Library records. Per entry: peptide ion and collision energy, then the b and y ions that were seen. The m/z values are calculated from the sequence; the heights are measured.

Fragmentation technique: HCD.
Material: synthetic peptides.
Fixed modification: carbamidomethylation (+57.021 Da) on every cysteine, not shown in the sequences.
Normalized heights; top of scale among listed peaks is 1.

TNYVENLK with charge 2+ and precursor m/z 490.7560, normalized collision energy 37
147.113  0.361 "y1"
216.098  1.000 "b2"
260.197  0.337 "y2"
374.240  0.481 "y3"
379.161  0.103 "b3"
478.230  0.012 "b4"
503.282  0.907 "y4"
602.351  0.674 "y5"
765.414  0.488 "y6"
879.457  0.071 "y7"

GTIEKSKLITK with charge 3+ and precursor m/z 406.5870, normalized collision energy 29
147.113  0.185 "y1"
159.076  0.216 "b2"
237.668  0.032 "y4^2"
248.160  0.177 "y2"
345.231  0.035 "y6^2"
361.245  0.134 "y3"
409.279  0.257 "y7^2"
429.258  0.022 "b8^2"
473.800  0.489 "y8^2"
530.342  1.000 "y9^2"
536.324  0.031 "b10^2"
580.866  0.025 "y10^2"
602.424  0.029 "y5"
689.456  0.226 "y6"
744.425  0.018 "b7"
817.551  0.198 "y7"
946.593  0.080 "y8"

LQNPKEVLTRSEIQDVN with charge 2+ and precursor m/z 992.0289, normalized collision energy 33
242.150  1.000 "b2"
356.193  0.342 "b3"
698.383  0.232 "b12^2"
710.383  0.143 "b6"
814.436  0.212 "y14^2"
818.954  0.217 "b14^2"
871.458  0.088 "y15^2"
876.468  0.741 "b15^2"
926.002  0.205 "b16^2"
960.474  0.091 "y8"
1061.522  0.197 "y9"
1174.606  0.347 "y10"
1273.675  0.242 "y11"
1402.717  0.254 "y12"
1627.865  0.300 "y14"
1741.908  0.096 "y15"

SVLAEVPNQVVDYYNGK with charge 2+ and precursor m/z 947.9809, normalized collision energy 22
147.113  0.004 "y1"
187.108  0.044 "b2"
204.134  0.025 "y2"
300.192  0.115 "b3"
318.177  0.055 "y3"
371.229  0.097 "b4"
481.241  0.066 "y4"
500.271  0.278 "b5"
599.340  0.282 "b6"
644.304  0.048 "y5"
648.815  0.102 "y11^2"
696.393  0.010 "b7"
698.349  0.058 "y12^2"
759.331  0.083 "y6"
762.870  0.007 "y13^2"
798.389  0.038 "y14^2"
810.436  0.003 "b8"
854.931  0.062 "y15^2"
858.399  0.057 "y7"
938.494  0.016 "b9"
957.468  0.035 "y8"
1037.563  0.023 "b10"
1085.526  0.014 "y9"
1136.631  0.018 "b11"
1199.569  0.018 "y10"
1251.658  0.007 "b12"
1296.622  1.000 "y11"
1395.690  0.128 "y12"
1414.721  0.014 "b13"
1524.733  0.063 "y13"
1577.785  0.009 "b14"
1595.770  0.030 "y14"
1691.828  0.005 "b15"
1708.854  0.007 "y15"

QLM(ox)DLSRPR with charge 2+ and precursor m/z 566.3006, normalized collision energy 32
175.119  0.358 "y1"
242.150  0.226 "b2"
272.172  0.567 "y2"
314.698  1.000 "y5^2"
372.212  0.095 "y6^2"
428.273  0.076 "y3"
445.729  0.076 "y7^2"
479.245  0.096 "b8^2"
502.271  0.159 "y8^2"
504.212  0.096 "b4"
515.305  0.158 "y4"
628.389  0.536 "y5"
743.416  0.195 "y6"
860.429  0.095 "b7"
890.451  0.122 "y7"

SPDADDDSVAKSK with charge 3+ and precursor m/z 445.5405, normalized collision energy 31
147.113  0.135 "y1"
185.092  0.268 "b2"
217.142  0.076 "y4^2"
234.145  0.347 "y2"
266.676  0.107 "y5^2"
300.119  0.137 "b3"
310.192  0.146 "y6^2"
362.240  0.176 "y3"
367.706  0.052 "y7^2"
371.156  0.064 "b4"
425.219  0.105 "y8^2"
433.277  1.000 "y4"
482.733  0.200 "y9^2"
486.183  0.094 "b5"
518.251  0.191 "y10^2"
532.345  0.285 "y5"
575.765  0.453 "y11^2"
601.210  0.145 "b6"
619.377  0.217 "y6"
624.291  0.131 "y12^2"
716.237  0.260 "b7"
734.404  0.109 "y7"
803.269  0.089 "b8"
849.431  0.152 "y8"
964.458  0.176 "y9"

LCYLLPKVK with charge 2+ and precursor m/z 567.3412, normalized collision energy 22
147.113  0.063 "y1"
246.181  0.024 "y2"
274.122  0.643 "b2"
374.276  0.009 "y3"
430.784  0.014 "y7^2"
437.185  0.203 "b3"
471.329  0.368 "y4"
510.799  0.306 "y8^2"
550.269  0.150 "b4"
584.413  0.218 "y5"
663.353  0.128 "b5"
697.497  0.265 "y6"
860.560  1.000 "y7"
987.570  0.083 "b8"
1020.591  0.052 "y8"